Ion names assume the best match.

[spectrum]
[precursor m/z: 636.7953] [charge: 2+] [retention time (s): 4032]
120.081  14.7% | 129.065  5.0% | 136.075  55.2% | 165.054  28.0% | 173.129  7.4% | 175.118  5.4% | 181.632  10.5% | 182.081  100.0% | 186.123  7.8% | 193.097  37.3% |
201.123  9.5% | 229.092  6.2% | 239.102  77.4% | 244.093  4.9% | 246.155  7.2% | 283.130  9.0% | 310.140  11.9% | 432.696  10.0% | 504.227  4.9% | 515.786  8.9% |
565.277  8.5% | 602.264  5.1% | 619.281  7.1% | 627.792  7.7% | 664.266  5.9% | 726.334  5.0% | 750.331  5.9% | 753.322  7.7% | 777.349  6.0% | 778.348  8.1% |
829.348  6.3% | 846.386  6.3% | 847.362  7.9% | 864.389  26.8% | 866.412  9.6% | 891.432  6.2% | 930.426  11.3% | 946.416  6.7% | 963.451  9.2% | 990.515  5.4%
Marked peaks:
182.081 y1
239.102 y2
310.140 y3
201.123 b2
864.389 b9
963.451 b10
847.362 b9-17
946.416 b10-17
173.129 a2
627.792 p-18^2
129.065 int AG
229.092 int NN
120.081 immonium F
136.075 immonium Y
Best hit: LSGSSGFNNVAGY [confident]
Formula: C55H81N15O20
Precursor mass error: -1.7 ppm
Backbone bonds with an ion: 5 of 12
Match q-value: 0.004
Neutral mass: 1271.576 Da

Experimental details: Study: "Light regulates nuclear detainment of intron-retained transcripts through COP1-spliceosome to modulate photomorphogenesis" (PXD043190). The biological source of the sample is Arabidopsis thaliana. Sample details: genotype: DCS1 overexpression (YFP tag); treatment: immunoprecipitation bait DCS1 (YFP tag). Enzyme used for proteolysis: trypsin. These are HCD spectra acquired on Orbitrap Fusion.